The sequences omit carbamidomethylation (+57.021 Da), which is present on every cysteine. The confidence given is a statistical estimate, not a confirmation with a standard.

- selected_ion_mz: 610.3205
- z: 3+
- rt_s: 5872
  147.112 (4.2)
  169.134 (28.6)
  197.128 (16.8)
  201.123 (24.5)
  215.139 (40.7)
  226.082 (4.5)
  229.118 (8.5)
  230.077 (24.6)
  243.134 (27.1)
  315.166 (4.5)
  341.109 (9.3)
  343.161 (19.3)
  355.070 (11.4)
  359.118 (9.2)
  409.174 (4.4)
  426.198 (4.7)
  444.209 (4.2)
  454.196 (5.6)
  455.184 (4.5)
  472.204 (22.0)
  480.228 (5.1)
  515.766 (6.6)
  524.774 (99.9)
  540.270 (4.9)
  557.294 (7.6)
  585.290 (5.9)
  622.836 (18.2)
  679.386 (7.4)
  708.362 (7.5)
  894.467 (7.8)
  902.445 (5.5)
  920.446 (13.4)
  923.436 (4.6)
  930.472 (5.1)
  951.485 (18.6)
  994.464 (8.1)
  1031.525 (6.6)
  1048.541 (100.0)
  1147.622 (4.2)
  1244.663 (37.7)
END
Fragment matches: 147.112 (y1+ +K), 708.362 (y5+), 894.467 (y7+ +SV), 951.485 (y8+ +G), 1048.541 (y9+ +P), 524.774 (y9++), 1244.663 (y11+ +PV), 622.836 (y11++), 243.134 (b2+ +LE), 472.204 (b4+ +ND), 585.290 (b5+ +I), 1031.525 (y9-NH3+), 515.766 (y9-H2O++), 454.196 (b4-H2O+), 215.139 (a2+), 444.209 (a4+), 557.294 (a5+), 169.134 (int PV-CO), 197.128 (int PV), 201.123 (int DI-CO), 229.118 (int DI), 230.077 (int ND), 341.109 (int END-H2O), 343.161 (int NDI), 359.118 (int END)
Putative IDs:
#1 LENDIPVPGSVFREEK, confident, 99%
Mods: none; Chemical formula: C81H129N21O27; Mass error: +1.6 ppm; Cleavages seen: 8 of 15; Protein match: PLD phosphodiesterase domain-containing protein (Bd1257, Q6MNJ6); Species: Bdellovibrio bacteriovorus; Neutral mass: 1827.940 Da; Order not fixed by the main ion series: L1-E2, N3-D4, P6-V7, S10-V11, F12-E15

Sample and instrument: The sample: organism: Bdellovibrio bacteriovorus; material: cells; extract: whole cell extract; method: Q Exactive, HCD, 120 min gradient. For digestion, trypsin was used. The data were collected using HCD fragmentation.